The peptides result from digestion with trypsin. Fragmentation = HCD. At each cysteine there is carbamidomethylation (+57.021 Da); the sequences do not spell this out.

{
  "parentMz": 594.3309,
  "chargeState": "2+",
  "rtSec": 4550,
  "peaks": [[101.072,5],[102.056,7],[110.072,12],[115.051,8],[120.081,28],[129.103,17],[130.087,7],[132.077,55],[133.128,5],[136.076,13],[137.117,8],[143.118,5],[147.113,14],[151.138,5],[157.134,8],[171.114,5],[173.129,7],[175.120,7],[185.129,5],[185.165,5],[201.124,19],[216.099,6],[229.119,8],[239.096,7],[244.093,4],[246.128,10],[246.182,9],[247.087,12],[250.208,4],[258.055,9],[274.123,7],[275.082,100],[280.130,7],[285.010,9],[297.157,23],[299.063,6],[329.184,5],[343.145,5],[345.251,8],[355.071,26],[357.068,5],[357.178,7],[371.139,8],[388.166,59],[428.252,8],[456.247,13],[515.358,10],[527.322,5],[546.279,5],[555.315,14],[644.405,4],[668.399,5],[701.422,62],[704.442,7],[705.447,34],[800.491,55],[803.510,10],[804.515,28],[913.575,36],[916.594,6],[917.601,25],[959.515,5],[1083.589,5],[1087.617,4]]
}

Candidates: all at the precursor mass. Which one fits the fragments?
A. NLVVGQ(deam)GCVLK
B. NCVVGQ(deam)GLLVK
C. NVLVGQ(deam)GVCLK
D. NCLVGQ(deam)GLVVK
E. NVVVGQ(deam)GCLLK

Select D (NCLVGQ(deam)GLVVK).

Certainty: 99%
Fragment annotation: 129.103 -> y(1)-H2O; 130.087 -> y(1)-NH3; 143.118 -> GL-CO internal; 147.113 -> y(1); 171.114 -> GL internal; 244.093 -> GQ(deam)G internal; 246.128 -> CL-CO internal; 246.182 -> y(2); 247.087 -> a(2); 258.055 -> b(2)-NH3; 274.123 -> CL internal; 275.082 -> b(2); 345.251 -> y(3); 357.178 -> GQ(deam)GL internal; 371.139 -> b(3)-NH3; 388.166 -> b(3); 515.358 -> y(5); 644.405 -> y(6); 701.422 -> y(7); 800.491 -> y(8); 913.575 -> y(9)